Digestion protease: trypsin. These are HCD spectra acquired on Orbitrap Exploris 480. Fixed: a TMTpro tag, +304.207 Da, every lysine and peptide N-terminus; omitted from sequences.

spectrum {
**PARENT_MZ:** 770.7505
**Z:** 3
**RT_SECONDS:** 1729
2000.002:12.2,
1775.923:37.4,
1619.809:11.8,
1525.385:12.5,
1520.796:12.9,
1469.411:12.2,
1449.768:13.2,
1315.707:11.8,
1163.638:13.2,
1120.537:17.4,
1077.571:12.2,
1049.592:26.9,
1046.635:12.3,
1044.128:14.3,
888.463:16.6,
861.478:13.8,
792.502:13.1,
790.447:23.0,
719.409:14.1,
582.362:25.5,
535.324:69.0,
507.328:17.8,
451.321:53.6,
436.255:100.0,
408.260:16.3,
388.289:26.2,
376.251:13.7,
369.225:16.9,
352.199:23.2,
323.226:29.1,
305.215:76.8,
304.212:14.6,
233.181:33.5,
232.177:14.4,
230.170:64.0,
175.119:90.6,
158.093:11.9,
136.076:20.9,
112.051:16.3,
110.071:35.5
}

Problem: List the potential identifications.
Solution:
1. MVPSAAASQNPESEKR [almost certain]

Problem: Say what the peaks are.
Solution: 436.255 b(1); 175.119 y(1); 305.215 intact tag; 535.324 b(2); 1775.923 y(14); 1049.592 y(6); 790.447 b(5); 507.328 a(2); 888.463 y(14)^2+; 408.260 a(1); 304.212 y(2)^2+; 719.409 b(4); 861.478 b(6); 1449.768 y(10); 1163.638 y(7); 1520.796 y(11); 158.093 y(1)-17

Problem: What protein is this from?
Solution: Serine protease FAM111A (FAM111A, Q96PZ2), residues 272 to 287.